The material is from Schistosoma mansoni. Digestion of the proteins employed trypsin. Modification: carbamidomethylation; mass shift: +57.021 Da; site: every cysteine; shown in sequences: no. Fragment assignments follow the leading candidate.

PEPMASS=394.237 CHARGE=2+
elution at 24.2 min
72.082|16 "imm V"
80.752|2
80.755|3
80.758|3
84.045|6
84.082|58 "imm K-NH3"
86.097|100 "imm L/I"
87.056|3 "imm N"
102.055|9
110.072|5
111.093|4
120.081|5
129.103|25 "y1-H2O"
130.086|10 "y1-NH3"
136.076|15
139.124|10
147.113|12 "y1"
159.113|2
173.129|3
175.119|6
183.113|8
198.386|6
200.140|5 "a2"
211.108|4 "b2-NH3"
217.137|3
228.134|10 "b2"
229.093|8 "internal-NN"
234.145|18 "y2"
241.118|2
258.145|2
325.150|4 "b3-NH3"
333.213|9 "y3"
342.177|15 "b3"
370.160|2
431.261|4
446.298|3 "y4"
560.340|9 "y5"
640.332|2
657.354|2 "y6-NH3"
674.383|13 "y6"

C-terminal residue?
K, lysine.

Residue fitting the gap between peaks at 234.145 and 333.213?
Between the peaks lies a gap of 99.068, matching valine (V), for which the residue mass is 99.068.

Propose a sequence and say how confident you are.
* LNNLVSK - 99%

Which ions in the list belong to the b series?
b2 and b3.

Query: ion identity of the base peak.
m/z 86.097 is labelled imm L/I, which refers to the immonium ion of leucine or isoleucine.